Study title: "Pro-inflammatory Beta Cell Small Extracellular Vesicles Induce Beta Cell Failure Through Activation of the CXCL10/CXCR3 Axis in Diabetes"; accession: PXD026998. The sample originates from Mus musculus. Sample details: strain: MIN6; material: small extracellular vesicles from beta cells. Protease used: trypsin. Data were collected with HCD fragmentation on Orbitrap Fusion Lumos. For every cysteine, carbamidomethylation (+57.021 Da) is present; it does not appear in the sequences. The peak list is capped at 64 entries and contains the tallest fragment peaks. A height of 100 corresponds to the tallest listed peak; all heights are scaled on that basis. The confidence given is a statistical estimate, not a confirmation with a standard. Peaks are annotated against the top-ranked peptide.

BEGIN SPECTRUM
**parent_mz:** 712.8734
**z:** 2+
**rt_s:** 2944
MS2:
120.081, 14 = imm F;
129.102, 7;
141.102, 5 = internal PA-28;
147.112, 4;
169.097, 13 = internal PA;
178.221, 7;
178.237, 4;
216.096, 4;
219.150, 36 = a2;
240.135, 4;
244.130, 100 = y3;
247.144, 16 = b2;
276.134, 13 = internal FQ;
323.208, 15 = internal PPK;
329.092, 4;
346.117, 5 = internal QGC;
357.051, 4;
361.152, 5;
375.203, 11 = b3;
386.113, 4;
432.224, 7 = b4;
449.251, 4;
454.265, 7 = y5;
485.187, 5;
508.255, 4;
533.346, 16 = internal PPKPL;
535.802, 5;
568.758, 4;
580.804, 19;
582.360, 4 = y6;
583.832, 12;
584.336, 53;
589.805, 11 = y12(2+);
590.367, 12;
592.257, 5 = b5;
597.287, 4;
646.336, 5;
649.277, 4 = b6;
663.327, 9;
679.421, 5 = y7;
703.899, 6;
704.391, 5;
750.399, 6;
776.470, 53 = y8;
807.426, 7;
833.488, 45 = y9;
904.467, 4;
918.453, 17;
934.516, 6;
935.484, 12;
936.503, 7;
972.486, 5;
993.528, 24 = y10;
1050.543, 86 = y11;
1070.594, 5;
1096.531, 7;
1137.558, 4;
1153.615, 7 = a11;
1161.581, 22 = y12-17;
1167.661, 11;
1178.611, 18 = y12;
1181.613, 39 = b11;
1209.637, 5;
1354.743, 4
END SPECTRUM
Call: VFQGCGPPKPLPAG
Est. probability: 99%
Mods: only the fixed ones; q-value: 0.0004; Protein match: Glypican-4 (Gpc4, P51655); Residues: 337-350; Precursor neutral mass: 1423.732 Da; Order not shown by the fragments: V1-F2, P10-L11, P12-G14